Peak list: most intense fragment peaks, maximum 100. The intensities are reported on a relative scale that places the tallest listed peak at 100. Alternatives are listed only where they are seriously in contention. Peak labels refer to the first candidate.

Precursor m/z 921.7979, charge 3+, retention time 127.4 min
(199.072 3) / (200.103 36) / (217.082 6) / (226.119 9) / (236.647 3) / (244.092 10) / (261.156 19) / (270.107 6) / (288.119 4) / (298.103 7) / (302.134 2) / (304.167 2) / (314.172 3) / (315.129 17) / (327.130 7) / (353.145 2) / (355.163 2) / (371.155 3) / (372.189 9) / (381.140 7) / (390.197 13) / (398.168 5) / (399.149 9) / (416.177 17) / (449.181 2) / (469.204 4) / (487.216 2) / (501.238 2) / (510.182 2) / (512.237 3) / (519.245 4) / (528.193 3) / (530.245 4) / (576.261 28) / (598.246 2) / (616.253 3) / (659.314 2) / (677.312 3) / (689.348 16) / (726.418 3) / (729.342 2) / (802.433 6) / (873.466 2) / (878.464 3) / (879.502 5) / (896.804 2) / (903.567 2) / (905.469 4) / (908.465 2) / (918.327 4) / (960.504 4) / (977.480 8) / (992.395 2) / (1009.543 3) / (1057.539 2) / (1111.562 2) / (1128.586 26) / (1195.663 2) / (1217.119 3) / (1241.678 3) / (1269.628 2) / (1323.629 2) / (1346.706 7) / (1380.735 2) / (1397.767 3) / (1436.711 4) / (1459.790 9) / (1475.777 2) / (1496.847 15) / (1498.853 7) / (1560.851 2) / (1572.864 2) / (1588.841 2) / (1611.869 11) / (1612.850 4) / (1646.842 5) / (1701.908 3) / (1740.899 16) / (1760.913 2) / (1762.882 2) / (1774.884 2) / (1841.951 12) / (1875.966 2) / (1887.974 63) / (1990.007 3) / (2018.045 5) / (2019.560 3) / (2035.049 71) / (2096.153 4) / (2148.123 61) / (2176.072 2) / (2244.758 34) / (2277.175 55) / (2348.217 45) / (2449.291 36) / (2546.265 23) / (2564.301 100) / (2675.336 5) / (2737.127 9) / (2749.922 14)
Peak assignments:
- 199.072: internal-DT-H2O
- 200.103: b2
- 217.082: internal-DT
- 244.092: internal-QD
- 261.156: y2
- 270.107: internal-DTA-H2O
- 288.119: internal-DTA
- 298.103: b3-NH3
- 302.134: internal-TAE
- 314.172: internal-AEL
- 315.129: b3
- 372.189: y3-H2O
- 390.197: y3
- 398.168: b4-H2O
- 399.149: b4-NH3
- 416.177: b4
- 469.204: b5-H2O
- 487.216: b5
- 501.238: y4-H2O
- 519.245: y4
- 576.261: y5
- 598.246: b6-H2O
- 616.253: b6
- 689.348: y6
- 729.342: b7
- 802.433: y7
- 873.466: y8
- 960.504: y9
- 1111.562: y11-NH3
- 1128.586: y11
- 1241.678: y12
- 1380.735: y13-NH3
- 1397.767: y13
- 1496.847: y14
- 1611.869: y15
- 1740.899: y16
- 1887.974: y17
- 2018.045: y18-NH3
- 2035.049: y18
- 2148.123: y19
- 2277.175: y20
- 2348.217: y21
- 2449.291: y22
- 2546.265: y23-H2O
- 2564.301: y23
- 2675.336: y24-NH3
Best candidate: AQDTAELFFEDVRLPASALLGEENK
Chance of being right: 99%
Could also be: nothing close
Precursor error: -1.6 ppm; Backbone bonds with an ion: 21 of 24; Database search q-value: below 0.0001; Organism: Rattus norvegicus; Precursor neutral mass: 2762.372 Da

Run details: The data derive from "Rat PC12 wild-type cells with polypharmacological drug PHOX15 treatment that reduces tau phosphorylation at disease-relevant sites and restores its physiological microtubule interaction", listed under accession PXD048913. The sample derives from Rattus norvegicus. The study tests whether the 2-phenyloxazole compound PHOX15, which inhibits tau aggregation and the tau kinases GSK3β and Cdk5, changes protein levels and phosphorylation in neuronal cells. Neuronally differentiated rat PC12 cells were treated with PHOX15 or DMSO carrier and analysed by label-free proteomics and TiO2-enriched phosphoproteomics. Peptides were produced with trypsin as the protease. Instrument = Q Exactive.